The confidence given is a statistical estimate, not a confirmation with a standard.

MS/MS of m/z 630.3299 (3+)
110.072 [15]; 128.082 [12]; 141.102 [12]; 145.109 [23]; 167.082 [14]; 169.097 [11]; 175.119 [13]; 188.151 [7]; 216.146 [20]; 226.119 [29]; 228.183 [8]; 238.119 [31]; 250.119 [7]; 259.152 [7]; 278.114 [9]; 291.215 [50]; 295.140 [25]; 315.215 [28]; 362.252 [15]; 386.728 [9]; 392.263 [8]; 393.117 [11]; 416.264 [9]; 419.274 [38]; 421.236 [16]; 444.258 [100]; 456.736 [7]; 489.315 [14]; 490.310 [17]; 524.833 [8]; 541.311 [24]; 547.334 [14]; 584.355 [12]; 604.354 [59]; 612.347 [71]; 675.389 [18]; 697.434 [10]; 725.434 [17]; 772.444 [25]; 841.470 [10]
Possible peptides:
* [iTRAQ4plex]-AVEPALPQS[Phospho]PAGGAGAK[iTRAQ4plex]	0.99
Modified residues: an iTRAQ 4-plex tag on the N-terminus, phosphorylation on S9 and an iTRAQ 4-plex tag on K17 | Monoisotopic mass: 1887.9699 Da | Mass error: -1.1 ppm | Explained intensity: 79% | Cleavages seen: 14 of 16 | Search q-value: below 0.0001 | From protein: Ribosome biogenesis protein SLX9 homolog (Slx9, P58468) | Position in protein: 30-46 | Neutral mass: 1887.968 Da | Residues whose order the peaks leave open: P7-S9
Annotation:
110.072 [15] = ?; 128.082 [12] = ?; 141.102 [12] = internal PA-CO; 145.109 [23] = tag ion; 167.082 [14] = ?; 169.097 [11] = internal PA; 175.119 [13] = ?; 188.151 [7] = a1; 216.146 [20] = b1; 226.119 [29] = internal PQ; 228.183 [8] = ?; 238.119 [31] = ?; 250.119 [7] = ?; 259.152 [7] = ?; 278.114 [9] = ?; 291.215 [50] = y1; 295.140 [25] = ?; 315.215 [28] = b2; 362.252 [15] = y2; 386.728 [9] = y8++; 392.263 [8] = ?; 393.117 [11] = internal PQS[Phospho]; 416.264 [9] = a3; 419.274 [38] = y3; 421.236 [16] = y9-H3PO4++; 444.258 [100] = b3; 456.736 [7] = ?; 489.315 [14] = ?; 490.310 [17] = y4; 524.833 [8] = ?; 541.311 [24] = b4; 547.334 [14] = y5; 584.355 [12] = a5; 604.354 [59] = y6; 612.347 [71] = b5; 675.389 [18] = y7; 697.434 [10] = a6; 725.434 [17] = b6; 772.444 [25] = y8; 841.470 [10] = y9-H3PO4

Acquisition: The origin of the sample is Mus musculus. Proteins were proteolysed with trypsin. Instrument of acquisition: Q Exactive.